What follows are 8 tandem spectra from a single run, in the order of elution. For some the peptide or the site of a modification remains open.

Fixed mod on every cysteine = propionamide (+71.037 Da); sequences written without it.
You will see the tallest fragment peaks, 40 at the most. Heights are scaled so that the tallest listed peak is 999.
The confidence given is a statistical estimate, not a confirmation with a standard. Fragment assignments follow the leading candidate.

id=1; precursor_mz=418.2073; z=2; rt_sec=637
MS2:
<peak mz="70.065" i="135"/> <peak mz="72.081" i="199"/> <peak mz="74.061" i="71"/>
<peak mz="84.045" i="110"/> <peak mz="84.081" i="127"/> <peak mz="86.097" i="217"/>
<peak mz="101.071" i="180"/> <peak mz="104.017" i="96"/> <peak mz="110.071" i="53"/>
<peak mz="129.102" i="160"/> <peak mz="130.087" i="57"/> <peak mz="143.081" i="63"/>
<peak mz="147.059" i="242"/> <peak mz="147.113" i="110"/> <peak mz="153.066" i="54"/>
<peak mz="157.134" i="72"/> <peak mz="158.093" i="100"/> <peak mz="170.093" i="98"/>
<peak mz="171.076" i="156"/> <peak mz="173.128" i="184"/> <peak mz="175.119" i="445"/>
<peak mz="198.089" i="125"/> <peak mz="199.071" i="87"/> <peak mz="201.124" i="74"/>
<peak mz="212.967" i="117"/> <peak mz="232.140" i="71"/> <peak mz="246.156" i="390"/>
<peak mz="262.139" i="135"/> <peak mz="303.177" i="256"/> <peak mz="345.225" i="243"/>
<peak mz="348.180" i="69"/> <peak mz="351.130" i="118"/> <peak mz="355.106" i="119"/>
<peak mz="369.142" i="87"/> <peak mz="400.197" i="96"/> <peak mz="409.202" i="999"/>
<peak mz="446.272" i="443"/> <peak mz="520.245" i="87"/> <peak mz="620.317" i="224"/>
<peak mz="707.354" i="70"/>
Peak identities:
- imm. V, 72.081
- imm. T, 74.061
- imm. Q-17, 84.045
- a1, 101.071
- y1-17, 158.093
- int(TV-28), 173.128
- y1, 175.119
- b2-18, 198.089
- b2-17, 199.071
- int(TV), 201.124
- y2, 246.156
- y3, 345.225
- parent-18^2, 409.202
- y4, 446.272
- y5, 620.317
- y6, 707.354
Call: QSCTVAR (0.99)
Mods: only the fixed ones
Precursor mass error: -2.1 ppm
Matched intensity: 58%
Bonds covered: 6 of 6
Order not shown by the fragments: none

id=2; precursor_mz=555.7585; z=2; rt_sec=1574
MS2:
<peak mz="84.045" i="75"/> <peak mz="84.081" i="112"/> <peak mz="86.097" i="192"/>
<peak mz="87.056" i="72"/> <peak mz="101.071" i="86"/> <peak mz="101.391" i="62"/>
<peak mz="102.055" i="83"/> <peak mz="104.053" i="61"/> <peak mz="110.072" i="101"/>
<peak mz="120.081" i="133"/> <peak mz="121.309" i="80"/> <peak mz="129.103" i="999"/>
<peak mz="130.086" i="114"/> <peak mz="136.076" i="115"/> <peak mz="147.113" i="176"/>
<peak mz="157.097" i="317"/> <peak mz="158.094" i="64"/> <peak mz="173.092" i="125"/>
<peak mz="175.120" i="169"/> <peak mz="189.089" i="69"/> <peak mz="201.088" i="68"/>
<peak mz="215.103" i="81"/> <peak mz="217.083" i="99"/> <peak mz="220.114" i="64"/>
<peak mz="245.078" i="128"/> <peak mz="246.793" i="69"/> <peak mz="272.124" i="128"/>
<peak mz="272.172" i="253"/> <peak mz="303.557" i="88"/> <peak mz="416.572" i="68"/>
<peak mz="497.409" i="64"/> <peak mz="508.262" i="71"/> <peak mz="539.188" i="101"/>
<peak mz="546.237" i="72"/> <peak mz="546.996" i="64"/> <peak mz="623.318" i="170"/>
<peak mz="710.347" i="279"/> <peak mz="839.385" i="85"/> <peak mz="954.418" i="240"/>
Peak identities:
- imm. E-18, 84.045
- imm. K-17, 84.081
- imm. N, 87.056
- imm. E, 102.055
- imm. F, 120.081
- a2, 129.103
- y1-17, 130.086
- y1, 147.113
- b2, 157.097
- int(ES-28), 189.089
- int(VD), 215.103
- int(ES), 217.083
- int(DE), 245.078
- b3, 272.124
- y6, 623.318
- y7, 710.347
- y8, 839.385
- y9, 954.418
Call: GVDESGANSFK (0.99)
Mods: none
Precursor mass error: +3.2 ppm
Matched intensity: 62%
Bonds covered: 5 of 10
Order not shown by the fragments: G1-V2, G6-F10

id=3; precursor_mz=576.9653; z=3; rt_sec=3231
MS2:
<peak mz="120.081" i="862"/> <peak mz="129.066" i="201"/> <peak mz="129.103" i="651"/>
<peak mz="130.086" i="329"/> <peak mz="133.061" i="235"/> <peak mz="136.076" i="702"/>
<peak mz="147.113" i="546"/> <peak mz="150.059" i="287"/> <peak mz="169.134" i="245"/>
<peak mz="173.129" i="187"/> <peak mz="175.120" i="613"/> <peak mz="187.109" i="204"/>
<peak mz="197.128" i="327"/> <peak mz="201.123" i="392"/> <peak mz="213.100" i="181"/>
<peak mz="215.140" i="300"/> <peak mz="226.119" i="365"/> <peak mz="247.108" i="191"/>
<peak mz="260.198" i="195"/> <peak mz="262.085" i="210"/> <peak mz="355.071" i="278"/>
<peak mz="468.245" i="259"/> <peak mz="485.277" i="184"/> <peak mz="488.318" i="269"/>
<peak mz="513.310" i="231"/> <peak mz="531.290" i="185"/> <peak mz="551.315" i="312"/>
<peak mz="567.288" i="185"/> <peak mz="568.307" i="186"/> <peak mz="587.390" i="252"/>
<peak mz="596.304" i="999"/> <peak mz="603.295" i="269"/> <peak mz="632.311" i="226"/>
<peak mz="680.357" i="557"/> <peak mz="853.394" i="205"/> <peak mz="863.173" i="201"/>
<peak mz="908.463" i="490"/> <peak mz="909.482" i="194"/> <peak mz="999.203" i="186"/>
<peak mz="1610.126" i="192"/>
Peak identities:
- y1-18, 129.103
- y1-17, 130.086
- imm. Y, 136.076
- y1, 147.113
- a2, 169.134
- b2, 197.128
- y2, 260.198
- b5, 468.245
- y4, 551.315
- y9^2, 567.288
- a6, 568.307
- b6, 596.304
- y5, 680.357
- y7, 908.463
Call: VPVGDQPQDIEYQIK (0.99)
Mods: none
Precursor mass error: +0.6 ppm
Matched intensity: 46%
Bonds covered: 8 of 14
Order not shown by the fragments: V1-P2, V3-D5, P7-Q8, D9-I10, Y12-Q13

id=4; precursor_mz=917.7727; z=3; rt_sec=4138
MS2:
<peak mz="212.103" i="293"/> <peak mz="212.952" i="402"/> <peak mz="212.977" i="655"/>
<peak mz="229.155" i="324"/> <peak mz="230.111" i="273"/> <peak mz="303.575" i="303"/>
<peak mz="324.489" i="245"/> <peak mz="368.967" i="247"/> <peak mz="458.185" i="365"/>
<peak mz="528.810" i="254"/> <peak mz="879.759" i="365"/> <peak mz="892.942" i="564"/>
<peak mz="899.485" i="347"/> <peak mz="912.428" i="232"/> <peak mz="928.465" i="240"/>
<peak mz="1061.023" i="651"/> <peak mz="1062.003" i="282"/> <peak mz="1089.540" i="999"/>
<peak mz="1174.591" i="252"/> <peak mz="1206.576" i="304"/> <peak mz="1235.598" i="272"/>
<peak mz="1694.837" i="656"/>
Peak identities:
- b3, 212.103
- y25^3, 879.759
- y15^2, 892.942
- y16^2, 928.465
- y19^2, 1061.023
- y20^2, 1089.540
- y22^2, 1206.576
Call: GGPAGSM[Oxidation]GPPAAPSSFRPEDELEHLTK (0.60)

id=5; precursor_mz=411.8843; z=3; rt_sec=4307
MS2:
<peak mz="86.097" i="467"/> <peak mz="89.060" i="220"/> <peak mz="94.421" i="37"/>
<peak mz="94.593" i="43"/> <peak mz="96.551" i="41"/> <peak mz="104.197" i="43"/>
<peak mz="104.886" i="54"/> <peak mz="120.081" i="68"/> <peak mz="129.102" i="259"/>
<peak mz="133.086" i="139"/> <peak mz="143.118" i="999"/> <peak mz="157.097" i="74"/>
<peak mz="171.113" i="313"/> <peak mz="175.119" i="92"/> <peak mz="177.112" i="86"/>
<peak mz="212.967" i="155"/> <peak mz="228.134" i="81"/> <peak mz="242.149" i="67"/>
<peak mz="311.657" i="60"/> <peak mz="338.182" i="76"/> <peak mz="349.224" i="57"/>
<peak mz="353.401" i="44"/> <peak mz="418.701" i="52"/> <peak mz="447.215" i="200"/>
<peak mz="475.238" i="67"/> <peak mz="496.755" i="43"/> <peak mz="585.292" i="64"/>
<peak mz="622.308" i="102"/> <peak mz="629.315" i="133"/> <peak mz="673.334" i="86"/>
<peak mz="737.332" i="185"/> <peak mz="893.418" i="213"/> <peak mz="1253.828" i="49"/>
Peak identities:
- imm. L/I, 86.097
- imm. F, 120.081
- int(VG-28), 129.102
- a2, 143.118
- int(VG), 157.097
- b2, 171.113
- y1, 175.119
- int(AVG), 228.134
- b3, 242.149
- y4^2, 311.657
- y2, 338.182
- y6^2, 418.701
- y7^2, 447.215
- y3, 475.238
- y8^2, 496.755
- y4, 622.308
- y5, 737.332
- y7, 893.418
Call: GLAVGVDFHYR (0.99)
Mods: none
Precursor mass error: +0.7 ppm
Matched intensity: 73%
Bonds covered: 9 of 10
Order not shown by the fragments: G1-L2

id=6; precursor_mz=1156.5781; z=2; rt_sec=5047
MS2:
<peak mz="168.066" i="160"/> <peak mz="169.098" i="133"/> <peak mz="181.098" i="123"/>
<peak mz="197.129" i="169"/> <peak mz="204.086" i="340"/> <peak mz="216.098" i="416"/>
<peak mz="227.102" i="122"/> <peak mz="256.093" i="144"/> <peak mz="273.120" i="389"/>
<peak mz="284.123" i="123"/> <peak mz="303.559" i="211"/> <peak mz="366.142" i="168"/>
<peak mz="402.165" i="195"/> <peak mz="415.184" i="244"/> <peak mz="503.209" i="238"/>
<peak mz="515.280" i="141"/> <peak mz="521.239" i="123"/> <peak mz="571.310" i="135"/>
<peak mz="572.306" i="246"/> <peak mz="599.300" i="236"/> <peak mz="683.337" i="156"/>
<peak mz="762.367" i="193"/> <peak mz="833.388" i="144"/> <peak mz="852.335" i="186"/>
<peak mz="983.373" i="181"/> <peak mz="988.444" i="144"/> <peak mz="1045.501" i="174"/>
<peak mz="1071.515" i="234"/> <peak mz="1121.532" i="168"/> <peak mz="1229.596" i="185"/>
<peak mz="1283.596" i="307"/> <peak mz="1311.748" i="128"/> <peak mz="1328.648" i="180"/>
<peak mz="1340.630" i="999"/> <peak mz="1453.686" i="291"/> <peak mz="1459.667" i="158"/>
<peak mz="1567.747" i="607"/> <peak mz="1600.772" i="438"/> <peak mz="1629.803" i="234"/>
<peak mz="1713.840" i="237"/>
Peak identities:
- y5, 521.239
- b6, 599.300
- y7, 762.367
- y10, 1071.515
- y12, 1283.596
- y13, 1340.630
- y14, 1453.686
- y15, 1600.772
- y16, 1713.840
Call: LAAEDVIFIGPDTHAIQAMGDK (0.90)
Mods: none
Precursor mass error: -4.4 ppm
Matched intensity: 33%
Bonds covered: 8 of 21
Order not shown by the fragments: L1-V6, P11-D12, T13-A15, I16-Q17, A18-K22

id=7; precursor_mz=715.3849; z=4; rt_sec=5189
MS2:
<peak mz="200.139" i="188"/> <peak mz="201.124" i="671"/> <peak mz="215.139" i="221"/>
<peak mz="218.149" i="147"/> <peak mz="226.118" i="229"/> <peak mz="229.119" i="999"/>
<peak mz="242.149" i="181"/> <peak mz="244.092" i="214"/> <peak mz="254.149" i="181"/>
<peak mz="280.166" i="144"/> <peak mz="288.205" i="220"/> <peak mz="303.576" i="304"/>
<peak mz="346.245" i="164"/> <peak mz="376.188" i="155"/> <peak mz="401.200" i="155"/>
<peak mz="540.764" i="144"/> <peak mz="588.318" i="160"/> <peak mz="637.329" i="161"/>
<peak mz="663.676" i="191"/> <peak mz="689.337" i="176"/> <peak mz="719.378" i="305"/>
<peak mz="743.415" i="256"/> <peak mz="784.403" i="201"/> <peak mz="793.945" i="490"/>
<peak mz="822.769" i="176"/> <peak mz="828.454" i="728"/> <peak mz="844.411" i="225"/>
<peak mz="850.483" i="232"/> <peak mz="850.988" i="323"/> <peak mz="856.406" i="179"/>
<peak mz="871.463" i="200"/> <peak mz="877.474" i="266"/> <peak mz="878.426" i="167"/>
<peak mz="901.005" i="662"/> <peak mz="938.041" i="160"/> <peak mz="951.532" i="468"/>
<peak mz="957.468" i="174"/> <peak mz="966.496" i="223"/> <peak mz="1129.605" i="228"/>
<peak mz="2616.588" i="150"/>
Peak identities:
- y2-18, 200.139
- a2, 201.124
- int(LT), 215.139
- y2, 218.149
- int(PQ), 226.118
- b2, 229.119
- int(QL), 242.149
- int(QD), 244.092
- y3, 346.245
- b3, 376.188
- y14^2, 743.415
- y15^2, 793.945
- y23^3, 828.454
- y16^2, 850.483
- y16^2 iso1, 850.988
- y24^3, 877.474
- y17^2, 901.005
- y18^2, 951.532
- b8, 957.468
- y21^2, 1129.605
Call: VEFPQDQLTTLTGRIQEAGTEVVKAK (0.90)
Mods: none
Precursor mass error: -2.8 ppm
Matched intensity: 65%
Bonds covered: 10 of 25
Order not shown by the fragments: V1-E2, P4-Q5, D6-L8, G13-V23, A25-K26

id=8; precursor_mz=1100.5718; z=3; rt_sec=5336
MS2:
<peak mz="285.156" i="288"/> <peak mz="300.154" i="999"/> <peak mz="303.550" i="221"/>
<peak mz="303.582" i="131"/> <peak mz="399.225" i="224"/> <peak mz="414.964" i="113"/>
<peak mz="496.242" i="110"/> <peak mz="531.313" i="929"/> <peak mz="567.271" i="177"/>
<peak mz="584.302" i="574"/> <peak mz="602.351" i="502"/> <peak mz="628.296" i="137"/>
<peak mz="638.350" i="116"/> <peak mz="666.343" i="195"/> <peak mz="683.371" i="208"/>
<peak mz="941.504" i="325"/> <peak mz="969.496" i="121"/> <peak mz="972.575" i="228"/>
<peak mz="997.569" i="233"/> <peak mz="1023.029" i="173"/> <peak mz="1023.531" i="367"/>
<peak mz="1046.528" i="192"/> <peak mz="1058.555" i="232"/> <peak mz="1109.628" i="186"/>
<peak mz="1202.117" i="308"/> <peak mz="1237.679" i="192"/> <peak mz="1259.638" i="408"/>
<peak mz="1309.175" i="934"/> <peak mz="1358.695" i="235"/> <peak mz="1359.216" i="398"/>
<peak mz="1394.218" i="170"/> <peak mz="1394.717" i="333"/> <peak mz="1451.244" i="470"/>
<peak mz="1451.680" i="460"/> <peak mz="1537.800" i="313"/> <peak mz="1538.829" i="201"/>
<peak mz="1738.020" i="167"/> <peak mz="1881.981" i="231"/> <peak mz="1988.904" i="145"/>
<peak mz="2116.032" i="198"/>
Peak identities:
- int(VNA), 285.156
- b3, 300.154
- b4, 399.225
- b5-17, 496.242
- y5, 531.313
- b6-17, 567.271
- b6, 584.302
- y6, 602.351
- b7-17, 666.343
- b7, 683.371
- y19^2, 941.504
- y10, 972.575
- y20^2, 1023.029
- y20^2 iso1, 1023.531
- y21^2, 1058.555
- y11, 1109.628
- y24^2, 1202.117
- y12, 1237.679
- y25^2, 1259.638
- y26^2, 1309.175
- y27^2, 1358.695
- y28^2, 1394.218
- y28^2 iso1, 1394.717
- y29^2, 1451.244
- y19, 1881.981
Call: DALVNAVVDSLSAYGSTVSNVQHSGLIAPSSLK (0.90)
Mods: none
Precursor mass error: -3.3 ppm
Matched intensity: 74%
Bonds covered: 15 of 32
Order not shown by the fragments: D1-L3, S10-S12, G15-V21, S24-I27, P29-K33

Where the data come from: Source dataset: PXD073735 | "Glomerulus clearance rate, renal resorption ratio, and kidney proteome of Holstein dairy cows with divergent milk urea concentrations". This one is from Bos taurus. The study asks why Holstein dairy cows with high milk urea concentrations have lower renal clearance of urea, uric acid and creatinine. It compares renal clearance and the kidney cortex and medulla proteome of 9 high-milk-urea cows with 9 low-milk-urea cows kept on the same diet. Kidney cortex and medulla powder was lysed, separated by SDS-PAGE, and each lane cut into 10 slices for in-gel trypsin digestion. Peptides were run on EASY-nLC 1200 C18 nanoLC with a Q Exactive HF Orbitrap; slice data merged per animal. Recorded for this sample: strain: German Holstein; material: kidney cortex and medulla; medium: total mixed ration, 15% crude protein. Proteolysis: trypsin. Mass spectrometer: Q Exactive HF.